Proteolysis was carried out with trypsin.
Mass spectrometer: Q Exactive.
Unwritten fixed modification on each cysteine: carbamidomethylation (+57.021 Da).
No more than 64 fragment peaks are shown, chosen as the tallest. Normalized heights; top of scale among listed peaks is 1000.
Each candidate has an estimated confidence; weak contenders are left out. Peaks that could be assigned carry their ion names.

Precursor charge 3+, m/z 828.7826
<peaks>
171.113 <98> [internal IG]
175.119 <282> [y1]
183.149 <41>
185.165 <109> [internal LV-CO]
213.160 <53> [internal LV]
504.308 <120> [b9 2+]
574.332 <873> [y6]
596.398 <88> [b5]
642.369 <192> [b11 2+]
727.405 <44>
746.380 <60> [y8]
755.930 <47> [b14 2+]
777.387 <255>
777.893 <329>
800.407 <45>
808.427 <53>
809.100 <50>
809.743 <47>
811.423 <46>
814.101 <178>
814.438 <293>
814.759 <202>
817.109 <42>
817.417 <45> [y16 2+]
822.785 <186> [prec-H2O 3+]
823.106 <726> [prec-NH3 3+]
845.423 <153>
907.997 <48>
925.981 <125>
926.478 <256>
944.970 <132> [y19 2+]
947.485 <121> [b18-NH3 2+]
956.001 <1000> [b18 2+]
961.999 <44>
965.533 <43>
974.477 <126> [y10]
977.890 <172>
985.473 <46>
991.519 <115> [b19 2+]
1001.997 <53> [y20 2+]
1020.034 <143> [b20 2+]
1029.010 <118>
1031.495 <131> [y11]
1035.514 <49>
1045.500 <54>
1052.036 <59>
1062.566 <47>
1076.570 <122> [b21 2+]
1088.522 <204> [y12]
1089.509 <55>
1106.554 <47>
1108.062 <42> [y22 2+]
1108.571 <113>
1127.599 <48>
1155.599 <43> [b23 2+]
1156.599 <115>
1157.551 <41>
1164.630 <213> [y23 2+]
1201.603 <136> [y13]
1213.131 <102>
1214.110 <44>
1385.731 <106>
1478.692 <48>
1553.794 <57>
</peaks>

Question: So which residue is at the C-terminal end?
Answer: Arginine (R).

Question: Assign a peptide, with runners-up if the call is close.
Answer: RLLVNPTGRFEIGGPMGDAGLTGR
Certainty: fairly high

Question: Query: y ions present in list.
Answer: y1, y6, y8, y10, y11, y12, y13, y16, y19, y20, y22 and y23.

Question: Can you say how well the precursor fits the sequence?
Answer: Theory gives m/z 828.7762; the error is then +7.7 ppm.

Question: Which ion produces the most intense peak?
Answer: m/z 956.001 is b18 2+: the first 18 residues (RLLVNPTGRFEIGGPMGD), charge 2+.